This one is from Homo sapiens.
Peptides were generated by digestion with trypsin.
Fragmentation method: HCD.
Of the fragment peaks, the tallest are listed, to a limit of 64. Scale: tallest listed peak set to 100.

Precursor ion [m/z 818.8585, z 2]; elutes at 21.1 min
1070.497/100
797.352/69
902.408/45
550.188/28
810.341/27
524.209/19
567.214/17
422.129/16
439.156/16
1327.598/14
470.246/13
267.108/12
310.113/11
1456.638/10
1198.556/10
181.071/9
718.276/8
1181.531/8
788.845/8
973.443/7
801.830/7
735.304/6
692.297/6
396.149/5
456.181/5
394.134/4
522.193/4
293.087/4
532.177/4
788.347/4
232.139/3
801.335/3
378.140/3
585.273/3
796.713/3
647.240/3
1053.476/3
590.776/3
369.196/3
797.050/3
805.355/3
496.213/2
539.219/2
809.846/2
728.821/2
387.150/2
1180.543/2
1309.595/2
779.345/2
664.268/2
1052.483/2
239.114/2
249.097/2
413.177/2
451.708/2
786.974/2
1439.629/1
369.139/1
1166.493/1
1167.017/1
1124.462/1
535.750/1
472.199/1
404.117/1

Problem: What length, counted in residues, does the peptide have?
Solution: Residue count: 14.

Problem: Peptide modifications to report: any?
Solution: Yes, record carbamylation on the N-terminus.

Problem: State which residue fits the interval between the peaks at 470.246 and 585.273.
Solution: The observed gap, 115.027, agrees with the residue mass of aspartate (D), 115.027.

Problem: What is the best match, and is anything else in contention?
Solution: (+43.01)-HEEQPAPGYDTHGR (99%)

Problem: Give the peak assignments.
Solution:
  232.14 y2 +GR
  369.20 y3 +H
  470.25 y4 +T
  585.27 y5 +D
  805.36 y7 +GY
  902.41 y8 +P
  451.71 y8^2
  973.44 y9 +A
  1070.50 y10 +P
  535.75 y10^2
  1198.56 y11 +Q
  1327.60 y12 +E
  1456.64 y13 +E
  728.82 y13^2
  181.07 b1 +(+43.01)-H
  310.11 b2 +E
  439.16 b3 +E
  567.21 b4 +Q
  664.27 b5 +P
  735.30 b6 +A
  1052.48 y10-H2O
  1053.48 y10-NH3
  1180.54 y11-H2O
  1181.53 y11-NH3
  590.78 y11-H2O^2
  1309.60 y12-H2O
  550.19 b4-NH3
  647.24 b5-NH3
  718.28 b6-NH3
  539.22 a4
  809.85 parent-H2O^2
  810.34 parent-NH3^2
  239.11 int TH
  369.14 int EEQ-H2O
  387.15 int EEQ

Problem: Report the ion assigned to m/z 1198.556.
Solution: The peak at m/z 1198.556 belongs to y11, i.e. the last 11 residues (QPAPGYDTHGR), charge 1+.

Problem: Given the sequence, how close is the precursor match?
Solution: The error is -0.1 ppm, given a calculated m/z of 818.8586.